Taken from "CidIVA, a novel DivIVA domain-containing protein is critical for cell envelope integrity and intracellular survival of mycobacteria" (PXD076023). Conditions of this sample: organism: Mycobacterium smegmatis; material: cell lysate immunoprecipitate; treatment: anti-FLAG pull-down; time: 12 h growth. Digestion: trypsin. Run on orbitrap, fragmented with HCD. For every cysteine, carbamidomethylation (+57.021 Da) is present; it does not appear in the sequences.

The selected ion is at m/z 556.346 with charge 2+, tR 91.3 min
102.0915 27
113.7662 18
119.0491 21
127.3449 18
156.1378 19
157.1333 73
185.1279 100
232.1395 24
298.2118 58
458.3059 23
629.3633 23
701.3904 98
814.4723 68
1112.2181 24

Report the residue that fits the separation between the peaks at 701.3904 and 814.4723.
The gap comes to 113.0819. The residue that fits is leucine or isoleucine (L/I), residue mass 113.0841.

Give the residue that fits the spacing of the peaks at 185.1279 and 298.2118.
The residue matching the gap of 113.0839 is leucine or isoleucine (L/I), residue mass 113.0841.

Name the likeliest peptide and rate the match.
#1 LALLNEIIGR (fairly high, 95%)

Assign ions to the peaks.
157.13: a2; 185.13: b2; 232.14: y2; 298.21: b3; 458.31: y4; 701.39: y6; 814.47: y7

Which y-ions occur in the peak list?
y2, y4, y6 and y7.